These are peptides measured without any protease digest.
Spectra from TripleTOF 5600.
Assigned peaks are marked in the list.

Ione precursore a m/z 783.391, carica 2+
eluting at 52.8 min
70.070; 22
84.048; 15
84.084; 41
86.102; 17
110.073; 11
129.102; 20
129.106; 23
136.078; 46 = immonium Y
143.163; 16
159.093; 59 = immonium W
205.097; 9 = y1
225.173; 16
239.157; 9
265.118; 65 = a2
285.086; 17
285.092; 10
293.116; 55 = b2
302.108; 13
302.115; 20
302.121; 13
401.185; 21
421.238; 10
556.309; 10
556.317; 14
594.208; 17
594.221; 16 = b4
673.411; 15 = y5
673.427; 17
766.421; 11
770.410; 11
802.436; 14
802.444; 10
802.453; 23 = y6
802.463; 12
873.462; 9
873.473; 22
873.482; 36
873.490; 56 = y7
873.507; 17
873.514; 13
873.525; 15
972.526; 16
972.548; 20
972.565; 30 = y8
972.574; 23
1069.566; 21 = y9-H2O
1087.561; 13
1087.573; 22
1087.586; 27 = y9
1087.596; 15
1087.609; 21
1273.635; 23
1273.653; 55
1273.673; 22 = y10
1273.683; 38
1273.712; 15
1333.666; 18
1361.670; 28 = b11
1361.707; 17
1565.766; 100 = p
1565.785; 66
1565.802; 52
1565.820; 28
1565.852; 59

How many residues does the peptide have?
12 residues long.

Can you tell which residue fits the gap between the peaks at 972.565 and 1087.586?
A gap of 115.021 fits aspartate (D), residue mass 115.027.

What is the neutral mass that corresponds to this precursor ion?
In daltons, 1564.767, from (m/z − 1.00728) × 2.

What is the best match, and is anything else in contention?
YEWDVAEARKIW [0.99]

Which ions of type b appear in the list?
b2, b4 and b11.

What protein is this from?
Elongation factor 2 (EEF2, P13639), residues 639 to 650.

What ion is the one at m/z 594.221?
Assignment for m/z 594.221: b4, i.e. the first 4 residues (YEWD), charge 1+.

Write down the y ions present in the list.
y1, y5, y6, y7, y8, y9 and y10.